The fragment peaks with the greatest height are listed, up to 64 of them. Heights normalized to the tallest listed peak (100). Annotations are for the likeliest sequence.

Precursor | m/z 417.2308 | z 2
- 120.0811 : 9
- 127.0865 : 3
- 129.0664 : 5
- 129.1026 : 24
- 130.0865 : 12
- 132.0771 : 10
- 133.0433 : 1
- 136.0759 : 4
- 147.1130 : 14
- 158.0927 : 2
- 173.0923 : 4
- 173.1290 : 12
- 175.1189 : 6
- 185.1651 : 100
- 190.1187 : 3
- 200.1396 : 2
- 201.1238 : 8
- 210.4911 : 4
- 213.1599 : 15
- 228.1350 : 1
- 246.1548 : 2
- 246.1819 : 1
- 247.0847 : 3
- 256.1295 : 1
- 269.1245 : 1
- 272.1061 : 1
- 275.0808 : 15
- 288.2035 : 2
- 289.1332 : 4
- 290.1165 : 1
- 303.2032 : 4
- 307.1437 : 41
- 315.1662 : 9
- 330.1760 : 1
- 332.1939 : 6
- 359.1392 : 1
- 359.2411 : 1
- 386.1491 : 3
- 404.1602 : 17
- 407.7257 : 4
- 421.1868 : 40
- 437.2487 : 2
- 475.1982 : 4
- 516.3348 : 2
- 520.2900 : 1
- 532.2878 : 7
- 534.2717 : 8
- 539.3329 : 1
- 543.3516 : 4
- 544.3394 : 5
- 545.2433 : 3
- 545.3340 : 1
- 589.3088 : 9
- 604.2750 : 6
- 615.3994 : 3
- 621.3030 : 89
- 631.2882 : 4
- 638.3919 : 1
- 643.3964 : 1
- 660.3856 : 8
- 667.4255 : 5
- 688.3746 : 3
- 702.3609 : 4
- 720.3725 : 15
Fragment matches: 129.10 (y1-H2O), 130.09 (y1-NH3), 133.04 (immonium C(cam)), 147.11 (y1), 173.13 (SI-CO internal), 185.17 (a2), 200.14 (IN-CO internal), 201.12 (SI internal), 213.16 (b2), 228.14 (IN internal), 247.08 (NC[Carbamidomethyl]-CO internal), 275.08 (NC[Carbamidomethyl] internal), 289.13 (y2-H2O), 290.12 (y2-NH3), 307.14 (y2), 315.17 (SIN internal), 404.16 (y3-NH3), 421.19 (y3), 475.20 (SINC[Carbamidomethyl] internal), 534.27 (y4), 604.28 (y5-NH3), 621.30 (y5), 702.36 (y6-H2O), 720.37 (y6)
Sequence: LVSINC[Carbamidomethyl]K
Est. probability: 0.99
Chemical formula: C35H64N10O11S
Monoisotopic mass: 832.4477 Da
Precursor error: -0.8 ppm
Backbone bonds with an ion: 6 of 6
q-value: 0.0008
From protein: Large ribosomal subunit protein uL2 (rplB, Q18CG3)
Residues: 183-189
Protein's organism: Clostridioides difficile
Measured neutral mass: 832.447 Da

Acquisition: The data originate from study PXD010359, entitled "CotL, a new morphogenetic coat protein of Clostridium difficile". Sample origin: Clostridioides difficile 630. The sample: strain: 630; material: spores; extract: total spore proteins, urea 8 M. For digestion, trypsin was used. The fragmentation method was HCD, and the measurements were made on Q Exactive HF.